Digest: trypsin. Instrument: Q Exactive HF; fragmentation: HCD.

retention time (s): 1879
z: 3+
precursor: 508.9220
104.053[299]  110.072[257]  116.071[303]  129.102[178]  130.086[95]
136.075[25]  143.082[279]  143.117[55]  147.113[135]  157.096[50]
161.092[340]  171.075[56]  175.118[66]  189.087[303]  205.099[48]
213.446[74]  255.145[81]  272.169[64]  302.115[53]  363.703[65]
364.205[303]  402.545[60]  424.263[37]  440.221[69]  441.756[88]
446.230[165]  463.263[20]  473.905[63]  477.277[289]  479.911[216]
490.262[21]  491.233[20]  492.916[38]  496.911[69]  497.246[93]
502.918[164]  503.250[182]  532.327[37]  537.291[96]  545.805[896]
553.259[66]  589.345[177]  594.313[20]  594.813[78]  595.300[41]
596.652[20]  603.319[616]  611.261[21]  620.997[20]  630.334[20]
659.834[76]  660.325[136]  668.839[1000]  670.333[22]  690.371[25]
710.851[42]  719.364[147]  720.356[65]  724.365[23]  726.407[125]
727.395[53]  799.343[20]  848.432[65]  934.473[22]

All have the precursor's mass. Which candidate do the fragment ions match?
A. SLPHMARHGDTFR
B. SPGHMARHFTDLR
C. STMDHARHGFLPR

Selected: C, STMDHARHGFLPR.

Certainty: 99%
Labelled peaks: 668.839: y11++ | 545.805: y9++ | 603.319: y10++ | 161.092: a2 | 189.087: b2 | 104.053: Imm-M | 477.277: y8++ | 110.072: Imm-H | 479.911: y12+++ | 503.250: prec-NH3+++ | 589.345: y5 | 446.230: y11+++ | 502.918: prec-H2O+++ | 719.364: y12++ | 660.325: y11-NH3++ | 726.407: y6 | 537.291: y9-NH3++ | 441.756: y7++ | 255.145: y2-NH3 | 594.813: y10-NH3++ | 659.834: y11-H2O++ | 175.118: y1 | 363.703: y6++ | 272.169: y2 | 402.545: y10+++ | 171.075: b2-H2O | 302.115: b3-H2O | 205.099: internal-GF | 710.851: y12-NH3++ | 532.327: y4 | 594.313: y10-H2O++ | 799.343: b7